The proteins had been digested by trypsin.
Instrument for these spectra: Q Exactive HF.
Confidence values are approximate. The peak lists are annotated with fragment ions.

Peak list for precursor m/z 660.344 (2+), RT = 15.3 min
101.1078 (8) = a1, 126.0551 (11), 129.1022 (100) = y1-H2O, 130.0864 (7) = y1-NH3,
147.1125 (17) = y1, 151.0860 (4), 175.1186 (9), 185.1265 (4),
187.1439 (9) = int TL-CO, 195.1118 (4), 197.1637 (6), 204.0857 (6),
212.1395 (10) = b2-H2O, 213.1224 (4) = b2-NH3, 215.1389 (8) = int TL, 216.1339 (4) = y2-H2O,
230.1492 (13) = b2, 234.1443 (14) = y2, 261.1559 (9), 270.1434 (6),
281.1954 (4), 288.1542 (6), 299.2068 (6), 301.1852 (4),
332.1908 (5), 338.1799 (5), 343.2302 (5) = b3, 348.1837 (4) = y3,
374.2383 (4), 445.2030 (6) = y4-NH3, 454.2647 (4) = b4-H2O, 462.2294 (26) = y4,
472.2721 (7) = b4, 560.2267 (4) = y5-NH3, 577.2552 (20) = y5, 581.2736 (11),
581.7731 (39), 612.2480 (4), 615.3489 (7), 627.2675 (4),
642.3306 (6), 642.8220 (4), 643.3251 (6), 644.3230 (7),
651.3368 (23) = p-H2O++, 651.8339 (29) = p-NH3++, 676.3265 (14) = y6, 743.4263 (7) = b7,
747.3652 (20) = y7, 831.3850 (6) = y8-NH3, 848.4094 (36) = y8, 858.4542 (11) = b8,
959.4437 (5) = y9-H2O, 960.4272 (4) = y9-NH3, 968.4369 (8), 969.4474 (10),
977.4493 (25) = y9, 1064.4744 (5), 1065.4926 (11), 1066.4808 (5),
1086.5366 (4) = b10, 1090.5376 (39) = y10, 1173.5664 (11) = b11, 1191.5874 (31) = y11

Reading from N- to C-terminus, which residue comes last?
The residue is lysine (K).

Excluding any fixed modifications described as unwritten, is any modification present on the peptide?
No modifications to list.

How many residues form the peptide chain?
The peptide is 12 residues long.

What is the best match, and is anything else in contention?
KTLETAVDNNSK (0.99)

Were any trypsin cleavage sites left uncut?
Cleavage was missed after K1, for a total of 1.

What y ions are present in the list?
y1, y2, y3, y4, y5, y6, y7, y8, y9, y10 and y11.